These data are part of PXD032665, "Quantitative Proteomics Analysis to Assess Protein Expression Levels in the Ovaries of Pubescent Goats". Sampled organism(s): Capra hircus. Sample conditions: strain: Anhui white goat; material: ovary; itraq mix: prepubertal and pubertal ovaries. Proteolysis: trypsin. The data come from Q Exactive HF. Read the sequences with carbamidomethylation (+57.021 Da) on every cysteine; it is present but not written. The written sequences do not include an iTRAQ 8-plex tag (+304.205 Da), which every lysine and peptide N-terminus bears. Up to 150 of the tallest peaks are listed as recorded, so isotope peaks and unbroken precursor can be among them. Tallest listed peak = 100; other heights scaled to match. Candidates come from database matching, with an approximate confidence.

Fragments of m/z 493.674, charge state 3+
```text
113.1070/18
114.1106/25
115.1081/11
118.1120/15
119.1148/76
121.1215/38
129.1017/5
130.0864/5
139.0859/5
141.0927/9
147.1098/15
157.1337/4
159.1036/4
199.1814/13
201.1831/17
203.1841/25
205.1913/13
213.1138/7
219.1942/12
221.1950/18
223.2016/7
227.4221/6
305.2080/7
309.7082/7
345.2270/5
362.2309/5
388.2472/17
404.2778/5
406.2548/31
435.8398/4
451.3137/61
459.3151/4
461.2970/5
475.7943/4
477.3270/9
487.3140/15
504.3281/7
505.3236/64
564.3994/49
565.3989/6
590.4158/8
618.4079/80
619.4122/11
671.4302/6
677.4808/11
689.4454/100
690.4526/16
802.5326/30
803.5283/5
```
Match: TVLALILK (confidence 99%)
Modified residues: only the fixed ones
Elemental formula: C56[13C]14H127N15[15N]2O16
Explained intensity: 75%
Bonds covered: 7 of 7
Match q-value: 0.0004
Protein: 2'-5' oligoadenylate synthase (OAS1, A0A452FBQ1)
Residues: 256-263
Measured neutral mass: 1478.000 Da
Residues whose order the peaks leave open: none
Fragment annotation:
689.45: b(4)
618.41: b(3)
119.11: reporter
505.32: b(2)
451.31: y(1)
564.40: y(2)
121.12: reporter
406.25: b(1)
802.53: b(5)
114.11: reporter
113.11: reporter
690.45: b(4) M+1
487.31: b(2)-H2O
118.11: reporter
677.48: y(3)
619.41: b(3) M+1
115.11: reporter
477.33: a(2)
590.42: a(3)
305.21: whole tag
565.40: y(2) M+1
671.43: b(4)-H2O